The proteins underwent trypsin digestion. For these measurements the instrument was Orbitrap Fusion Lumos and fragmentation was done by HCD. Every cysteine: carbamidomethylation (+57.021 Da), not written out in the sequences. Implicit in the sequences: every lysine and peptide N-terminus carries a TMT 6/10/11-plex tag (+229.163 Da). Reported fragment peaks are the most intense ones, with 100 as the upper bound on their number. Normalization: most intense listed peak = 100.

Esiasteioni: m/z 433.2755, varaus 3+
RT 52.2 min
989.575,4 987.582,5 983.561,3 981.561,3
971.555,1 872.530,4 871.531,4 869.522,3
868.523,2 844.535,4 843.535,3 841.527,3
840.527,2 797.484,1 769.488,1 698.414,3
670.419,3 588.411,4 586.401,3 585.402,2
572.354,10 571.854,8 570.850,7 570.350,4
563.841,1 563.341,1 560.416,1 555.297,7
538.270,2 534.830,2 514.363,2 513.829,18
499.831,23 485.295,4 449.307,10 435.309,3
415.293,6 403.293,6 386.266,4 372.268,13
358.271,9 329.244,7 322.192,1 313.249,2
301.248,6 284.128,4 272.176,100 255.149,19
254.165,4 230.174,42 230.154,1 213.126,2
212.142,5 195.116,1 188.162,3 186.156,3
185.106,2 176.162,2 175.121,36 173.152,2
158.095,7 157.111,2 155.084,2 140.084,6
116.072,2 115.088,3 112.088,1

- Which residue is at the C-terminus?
  That is arginine (R).

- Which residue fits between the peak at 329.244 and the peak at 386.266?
  Observed difference: 57.022. Matching residue: glycine (G). Residue mass: 57.021.

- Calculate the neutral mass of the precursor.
  1296.805 Da, from (m/z − 1.00728) × 3.

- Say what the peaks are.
  m/z 112.09: Imm-R-NH3
m/z 155.08: int. PG
m/z 157.11: y1-H2O
m/z 158.10: y1-NH3
m/z 175.12: y1
m/z 230.17: tag ion
m/z 254.17: y2-H2O
m/z 255.15: y2-NH3
m/z 272.18: y2
m/z 284.13: int. PGE
m/z 301.25: a1
m/z 329.24: b1
m/z 358.27: a2
m/z 372.27: b3^2
m/z 386.27: b2
m/z 415.29: int. GK
m/z 449.31: b5^2
m/z 485.30: y7^2
m/z 513.83: b6^2
m/z 538.27: y5-NH3
m/z 555.30: y5

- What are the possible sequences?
  VGKPGEPR (0.99)